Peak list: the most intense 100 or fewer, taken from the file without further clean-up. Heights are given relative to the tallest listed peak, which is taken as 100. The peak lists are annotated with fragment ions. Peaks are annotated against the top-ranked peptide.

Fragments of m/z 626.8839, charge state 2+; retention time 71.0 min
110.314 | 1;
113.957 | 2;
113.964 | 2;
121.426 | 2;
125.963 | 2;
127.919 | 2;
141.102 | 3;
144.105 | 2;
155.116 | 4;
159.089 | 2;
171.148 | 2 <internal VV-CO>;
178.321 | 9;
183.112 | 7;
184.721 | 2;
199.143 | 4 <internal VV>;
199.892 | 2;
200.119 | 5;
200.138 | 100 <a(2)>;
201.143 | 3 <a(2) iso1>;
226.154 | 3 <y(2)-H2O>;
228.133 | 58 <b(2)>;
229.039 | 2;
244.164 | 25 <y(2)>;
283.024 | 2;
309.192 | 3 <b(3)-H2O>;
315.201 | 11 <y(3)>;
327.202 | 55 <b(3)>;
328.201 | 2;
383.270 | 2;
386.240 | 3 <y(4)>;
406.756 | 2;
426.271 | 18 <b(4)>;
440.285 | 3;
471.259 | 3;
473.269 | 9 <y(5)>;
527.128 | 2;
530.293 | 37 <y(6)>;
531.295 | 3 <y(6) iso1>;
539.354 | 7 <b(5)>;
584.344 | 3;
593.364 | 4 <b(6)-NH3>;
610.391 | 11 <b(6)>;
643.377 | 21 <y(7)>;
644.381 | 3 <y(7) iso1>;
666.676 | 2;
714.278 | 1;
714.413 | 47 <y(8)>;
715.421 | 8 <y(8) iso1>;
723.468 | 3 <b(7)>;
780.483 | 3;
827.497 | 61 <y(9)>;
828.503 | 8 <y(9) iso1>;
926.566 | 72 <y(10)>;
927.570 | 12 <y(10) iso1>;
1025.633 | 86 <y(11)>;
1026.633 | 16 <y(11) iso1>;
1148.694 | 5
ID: NIVVLALGSAAPK [0.75] or NIVVIALGSAAPK [0.20]
The I/L forms fit the peaks equally well.

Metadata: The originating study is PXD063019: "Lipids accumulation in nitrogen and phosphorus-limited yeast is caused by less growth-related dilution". The study covers Yarrowia lipolytica and Rhodotorula toruloides. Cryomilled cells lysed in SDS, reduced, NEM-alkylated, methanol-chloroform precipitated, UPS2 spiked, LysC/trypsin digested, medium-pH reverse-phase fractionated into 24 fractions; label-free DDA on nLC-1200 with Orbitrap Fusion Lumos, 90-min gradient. Enzymatic digestion was performed using trypsin. Fragmentation = HCD.